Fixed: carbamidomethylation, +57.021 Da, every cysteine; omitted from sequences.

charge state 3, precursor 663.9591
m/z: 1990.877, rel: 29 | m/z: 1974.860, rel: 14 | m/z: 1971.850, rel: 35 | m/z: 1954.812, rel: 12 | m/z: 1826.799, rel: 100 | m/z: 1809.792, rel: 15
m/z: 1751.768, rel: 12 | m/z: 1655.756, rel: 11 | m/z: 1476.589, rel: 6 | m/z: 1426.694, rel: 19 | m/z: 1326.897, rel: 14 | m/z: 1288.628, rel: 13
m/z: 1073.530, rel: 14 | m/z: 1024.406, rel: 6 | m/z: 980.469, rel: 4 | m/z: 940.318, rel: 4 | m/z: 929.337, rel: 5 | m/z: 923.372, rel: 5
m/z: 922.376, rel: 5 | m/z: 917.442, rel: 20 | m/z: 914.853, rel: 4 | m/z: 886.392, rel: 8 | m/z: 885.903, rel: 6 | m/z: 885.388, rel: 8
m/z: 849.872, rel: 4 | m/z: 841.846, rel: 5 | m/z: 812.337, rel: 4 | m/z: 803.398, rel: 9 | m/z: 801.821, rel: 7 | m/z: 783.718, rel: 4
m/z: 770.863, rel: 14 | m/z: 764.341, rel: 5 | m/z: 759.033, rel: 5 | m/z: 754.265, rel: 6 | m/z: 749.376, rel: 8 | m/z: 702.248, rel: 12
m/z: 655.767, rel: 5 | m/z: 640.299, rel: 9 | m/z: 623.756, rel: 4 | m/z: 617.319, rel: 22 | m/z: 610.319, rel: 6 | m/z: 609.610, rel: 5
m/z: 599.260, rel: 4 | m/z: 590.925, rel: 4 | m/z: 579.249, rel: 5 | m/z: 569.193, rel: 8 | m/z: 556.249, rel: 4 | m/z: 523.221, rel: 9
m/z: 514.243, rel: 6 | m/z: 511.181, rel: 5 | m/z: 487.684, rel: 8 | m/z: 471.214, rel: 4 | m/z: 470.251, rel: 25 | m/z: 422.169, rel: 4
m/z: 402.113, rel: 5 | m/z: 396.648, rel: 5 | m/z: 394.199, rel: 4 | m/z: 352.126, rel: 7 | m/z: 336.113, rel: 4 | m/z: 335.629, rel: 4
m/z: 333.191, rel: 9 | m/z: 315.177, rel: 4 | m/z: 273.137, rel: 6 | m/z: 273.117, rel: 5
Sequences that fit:
  YGDNN[Deamidated]HSQGVNWFHWK [moderate]
  YGDN[Deamidated]NHSQGVNWFHWK [very weak]
Source protein: Tenascin (TNC, P24821)
Protein positions: 2158-2173
Taxon: Homo sapiens
Peak annotations for the first candidate:
273.117 int(SQG)
333.191 y2
470.251 y3
471.214 int(WFH)
487.684 b9^2
617.319 y4
702.248 b6
770.863 y12^2
803.398 y5
885.388 y14^2
917.442 y6
922.376 b15^2
1073.530 y8
1288.628 y10
1751.768 y14-H2O
1826.799 y15

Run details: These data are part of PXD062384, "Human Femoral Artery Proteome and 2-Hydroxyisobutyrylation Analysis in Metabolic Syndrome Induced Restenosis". Taxonomy: Homo sapiens. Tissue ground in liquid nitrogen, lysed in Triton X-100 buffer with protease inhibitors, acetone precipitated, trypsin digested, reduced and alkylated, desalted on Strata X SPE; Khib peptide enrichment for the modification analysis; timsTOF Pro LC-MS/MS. The protein sample was treated with trypsin for digestion. The mass spectrometer was timsTOF Pro. Charge deconvolution was applied to those fragments whose charge was readable.